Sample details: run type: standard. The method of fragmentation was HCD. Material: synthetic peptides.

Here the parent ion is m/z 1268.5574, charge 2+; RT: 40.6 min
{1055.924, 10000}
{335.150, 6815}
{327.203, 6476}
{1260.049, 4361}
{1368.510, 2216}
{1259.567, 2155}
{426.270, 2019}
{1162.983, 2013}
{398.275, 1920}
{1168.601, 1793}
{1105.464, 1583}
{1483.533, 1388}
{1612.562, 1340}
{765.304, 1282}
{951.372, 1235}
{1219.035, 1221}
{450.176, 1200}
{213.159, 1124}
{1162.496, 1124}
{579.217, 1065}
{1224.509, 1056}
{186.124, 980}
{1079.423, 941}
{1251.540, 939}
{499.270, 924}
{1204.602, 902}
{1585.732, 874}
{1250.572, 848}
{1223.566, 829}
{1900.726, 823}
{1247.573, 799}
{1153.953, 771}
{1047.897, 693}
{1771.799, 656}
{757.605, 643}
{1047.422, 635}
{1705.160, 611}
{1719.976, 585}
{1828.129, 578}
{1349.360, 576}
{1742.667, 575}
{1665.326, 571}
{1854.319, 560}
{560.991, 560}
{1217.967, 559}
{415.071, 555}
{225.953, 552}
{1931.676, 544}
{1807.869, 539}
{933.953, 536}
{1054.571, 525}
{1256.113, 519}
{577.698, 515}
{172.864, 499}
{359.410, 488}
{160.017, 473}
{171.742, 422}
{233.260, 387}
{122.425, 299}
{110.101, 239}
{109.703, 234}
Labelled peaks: 335.150 y2 +C[+57.0215]R | 450.176 y3 +D | 579.217 y4 +E | 765.304 y5 +W | 951.372 y6 +W | 1079.423 y7 +Q | 1368.510 y9 +C[+57.0215]E | 1483.533 y10 +D | 1612.562 y11 +E | 1900.726 y13 +C[+57.0215]K | 1055.924 y15^2 +PL | 1105.464 y16^2 +V | 1162.496 y17^2 +N | 1219.035 y18^2 +L | 213.159 b2 +VL | 327.203 b3 +N | 426.270 b4 +V | 1168.601 b10 | 1585.732 b13 +C[+57.0215]EQ | 1771.799 b14 +W | 1047.422 y15-NH3^2 | 1153.953 y17-NH3^2 | 398.275 a4 | 1259.567 precursor-H2O^2 | 1260.049 precursor-NH3^2 | 499.270 internal PLC[+57.0215]K
Candidate peptides:
1) VLNVPLC[+57.0215]KEDC[+57.0215]EQWWEDC[+57.0215]R	confident, 99%
Modified residues: carbamidomethylation on C7, carbamidomethylation on C11 and carbamidomethylation on C18 | Chemical formula: C108H162N30O35S3 | Calculated monoisotopic mass: 2535.0981 Da | Bonds covered: 14 of 18 | Precursor neutral mass: 2535.100 Da | Stretches of unproven order: P5-L6, C7-K8, C11-E12, C18-R19